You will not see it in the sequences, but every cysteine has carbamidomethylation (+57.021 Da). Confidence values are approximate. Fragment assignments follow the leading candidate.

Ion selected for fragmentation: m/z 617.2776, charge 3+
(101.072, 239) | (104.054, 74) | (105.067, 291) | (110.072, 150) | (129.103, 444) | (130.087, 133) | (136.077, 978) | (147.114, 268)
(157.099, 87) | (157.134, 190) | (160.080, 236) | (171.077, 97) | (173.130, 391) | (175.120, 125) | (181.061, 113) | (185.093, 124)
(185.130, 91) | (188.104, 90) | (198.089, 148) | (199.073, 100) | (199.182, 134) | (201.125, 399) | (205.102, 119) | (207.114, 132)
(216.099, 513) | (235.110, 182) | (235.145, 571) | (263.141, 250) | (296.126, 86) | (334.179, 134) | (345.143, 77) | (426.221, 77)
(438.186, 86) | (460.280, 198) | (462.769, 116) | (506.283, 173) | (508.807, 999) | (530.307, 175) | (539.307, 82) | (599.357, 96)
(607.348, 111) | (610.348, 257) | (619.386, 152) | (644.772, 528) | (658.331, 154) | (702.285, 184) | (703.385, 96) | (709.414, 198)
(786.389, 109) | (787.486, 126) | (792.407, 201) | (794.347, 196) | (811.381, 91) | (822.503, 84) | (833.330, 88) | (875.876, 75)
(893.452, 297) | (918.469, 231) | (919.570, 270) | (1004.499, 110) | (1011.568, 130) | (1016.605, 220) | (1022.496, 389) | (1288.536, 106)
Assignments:
mz,ion
136.08,immonium Y
235.15,a2
644.77,y10++
129.10,y1-H2O
147.11,y1
263.14,b2
794.35,y13++
702.29,y11++
110.07,immonium H
334.18,b3
130.09,y1-NH3
1288.54,y10
833.33,y6
438.19,y3
875.88,y14++
104.05,immonium M
Peptide call: VYAIDPDKDHEECMK
How sure: secure
Mods: only the fixed ones; Formula: C78H120N20O28S2; Intensity explained: 32%; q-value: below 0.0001; From protein: pH-responsive protein 1 (PHR1, P43076); Location: 99-113; Species: Candida albicans; Measured neutral mass: 1848.811 Da; Order not fixed by the main ion series: P6-D9, H10-E12, C13-M14
Likely interfering peptide: QSPPLVALHNR (2+, m/z 616.35): y1 175.12, b2 216.10, y3 426.22, y4 539.31, y5 610.35, y6 709.41, y7 822.50, y9 1016.61

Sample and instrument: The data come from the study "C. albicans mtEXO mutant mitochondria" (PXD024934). Sample source (organism): Candida albicans. Sample details: material: isolated mitochondria; extract: FASP trypsin digest. Peptides were generated by digestion with trypsin. Peptides were fragmented with HCD and the spectra were recorded on LTQ Orbitrap Elite.